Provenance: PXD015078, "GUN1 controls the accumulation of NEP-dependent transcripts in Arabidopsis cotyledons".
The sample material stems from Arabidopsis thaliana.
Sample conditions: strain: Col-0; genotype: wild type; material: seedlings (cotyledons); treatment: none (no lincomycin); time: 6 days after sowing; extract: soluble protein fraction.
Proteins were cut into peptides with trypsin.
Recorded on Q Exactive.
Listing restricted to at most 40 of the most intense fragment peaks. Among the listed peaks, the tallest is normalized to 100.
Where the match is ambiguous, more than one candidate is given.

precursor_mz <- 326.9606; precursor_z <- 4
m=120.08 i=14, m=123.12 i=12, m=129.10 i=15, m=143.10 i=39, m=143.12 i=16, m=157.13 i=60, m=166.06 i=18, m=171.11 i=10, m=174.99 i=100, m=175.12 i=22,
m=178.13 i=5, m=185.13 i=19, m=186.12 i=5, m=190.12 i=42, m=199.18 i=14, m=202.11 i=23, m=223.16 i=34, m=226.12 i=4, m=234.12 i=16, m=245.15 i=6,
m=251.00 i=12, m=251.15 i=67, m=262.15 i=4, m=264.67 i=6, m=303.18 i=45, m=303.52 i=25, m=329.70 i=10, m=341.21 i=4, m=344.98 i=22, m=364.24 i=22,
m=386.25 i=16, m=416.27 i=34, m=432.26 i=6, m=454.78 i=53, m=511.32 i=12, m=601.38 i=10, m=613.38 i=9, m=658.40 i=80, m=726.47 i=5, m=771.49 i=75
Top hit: VALLHLGK(cam)LGAR
Probability correct: 90%
Chemical formula: C59H105N19O14
Monoisotopic mass: 1303.8088 Da
Precursor mass error: +3.4 ppm
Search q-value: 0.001
Neutral mass: 1303.813 Da
Residues the ladder does not order: V1-A2, G10-A11
Assignments:
- a2+, 143.12
- int(AL-CO), 157.13
- b2+, 171.11
- y1+, 175.12
- int(AL), 185.13
- int(LH-CO), 223.16
- int(LH), 251.15
- y3+, 303.18
- y8+++, 303.52
- y6++, 329.70
- y9+++, 341.21
- int(LLH), 364.24
- y7++, 386.25
- y4+, 416.27
- y8++, 454.78
- y9++, 511.32
- y5+, 601.38
- y6+, 658.40
- y7+, 771.49